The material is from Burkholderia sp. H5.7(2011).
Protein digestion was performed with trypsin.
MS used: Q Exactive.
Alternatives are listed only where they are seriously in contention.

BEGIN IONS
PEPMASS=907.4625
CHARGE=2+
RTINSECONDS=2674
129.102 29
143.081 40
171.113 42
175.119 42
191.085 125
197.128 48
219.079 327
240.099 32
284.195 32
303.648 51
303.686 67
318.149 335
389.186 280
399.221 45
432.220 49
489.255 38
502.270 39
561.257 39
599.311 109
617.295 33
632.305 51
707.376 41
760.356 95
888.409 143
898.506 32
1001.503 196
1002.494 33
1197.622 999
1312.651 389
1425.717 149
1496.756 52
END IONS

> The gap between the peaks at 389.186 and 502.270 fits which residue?
With a residue mass of 113.084, leucine or isoleucine (L/I) matches the gap of 113.084.

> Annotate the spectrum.
y1	175.119
y3	432.220
y4	561.257
y5	632.305
y6	760.356
y7	888.409
y8	1001.503
y10	1197.622
y10²⁺	599.311
y11	1312.651
y12	1425.717
y13	1496.756
b2	219.079
b3	318.149
b4	389.186
b5	502.270
b6	617.295
a2	191.085
internal VA	171.113
internal PV	197.128
internal VAL	284.195
internal VALD	399.221

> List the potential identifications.
1) SMVALDPVLQQAEQER (confidence 99%)